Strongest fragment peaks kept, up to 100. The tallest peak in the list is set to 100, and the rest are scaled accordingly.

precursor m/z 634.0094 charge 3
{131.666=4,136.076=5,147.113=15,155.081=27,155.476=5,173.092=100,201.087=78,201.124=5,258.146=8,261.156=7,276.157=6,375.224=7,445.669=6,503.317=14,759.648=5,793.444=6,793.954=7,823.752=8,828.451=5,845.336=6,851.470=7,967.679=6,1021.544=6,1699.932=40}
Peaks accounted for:
ion	m/z
y(1)	147.113
y(2)	276.157
y(3)	375.224
y(4)	503.317
y(14)^2	793.444
y(15)	1699.932
b(2)	201.087
y(2)-18	258.146
y(7)-17	828.451
a(2)	173.092
internal SL	201.124
Assignment: AENGSLRVDLDNIKVEK
Match confidence: 90%
Monoisotopic mass: 1899.0062 Da
Error: +0.1 ppm
Matched intensity: 74%
Cleavages seen: 6 of 16
Taxon: Nitrososphaera viennensis
Precursor neutral mass: 1899.006 Da

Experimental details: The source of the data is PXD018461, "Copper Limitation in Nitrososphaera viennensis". The sample is from Nitrososphaera viennensis EN76. Recorded for this sample: strain: EN76; material: cells; treatment: copper limitation (TETA chelator); time: 13 days; extract: TRIzol protein extract. Proteolytic enzyme: trypsin. Instrument for these spectra: Q Exactive Plus. Peaks come from MaxQuant's processed lists, in which most multiply charged fragments are given as 1+.